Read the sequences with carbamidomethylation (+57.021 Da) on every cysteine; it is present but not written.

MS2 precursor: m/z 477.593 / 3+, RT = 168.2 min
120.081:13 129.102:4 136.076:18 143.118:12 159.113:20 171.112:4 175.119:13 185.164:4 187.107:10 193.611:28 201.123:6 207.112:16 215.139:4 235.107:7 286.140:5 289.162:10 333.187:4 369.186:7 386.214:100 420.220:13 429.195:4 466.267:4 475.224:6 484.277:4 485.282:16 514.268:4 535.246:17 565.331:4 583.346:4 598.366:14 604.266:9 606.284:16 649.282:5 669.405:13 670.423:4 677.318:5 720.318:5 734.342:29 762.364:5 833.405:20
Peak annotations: 386.21 -> y4 | 193.61 -> y4^2+ | 833.41 -> b8 | 136.08 -> immonium Y | 485.28 -> y5 | 207.11 -> a2 | 598.37 -> y6 | 669.41 -> y7 | 175.12 -> y1 | 143.12 -> internal GI-28 | 289.16 -> y3 | 369.19 -> y4-17 | 235.11 -> b2 | 649.28 -> b6 | 762.36 -> b7 | 286.14 -> internal GID | 171.11 -> internal GI | 429.20 -> internal DEIA
Plausible peptides:
1. AYGIDEIALVPGGR, firm
Chemical formula: C64H103N17O20
Share of listed intensity explained: 61%
Measured neutral mass: 1429.757 Da
Residues the ladder does not order: A1-Y2, G3-E6
Probably co-isolated: SVITTVVGAADSASR/3 at m/z 478.59, with 187.11 -> b2 | 333.19 -> y3 | 420.22 -> y4 | 535.25 -> y5 | 606.28 -> y6 | 677.32 -> y7 | 734.34 -> y8

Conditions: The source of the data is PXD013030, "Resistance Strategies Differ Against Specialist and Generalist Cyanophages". Sample details: organism: Synechococcus; treatment: uninfected. enzyme=trypsin. Spectra were acquired by HCD fragmentation; the instrument was Q Exactive.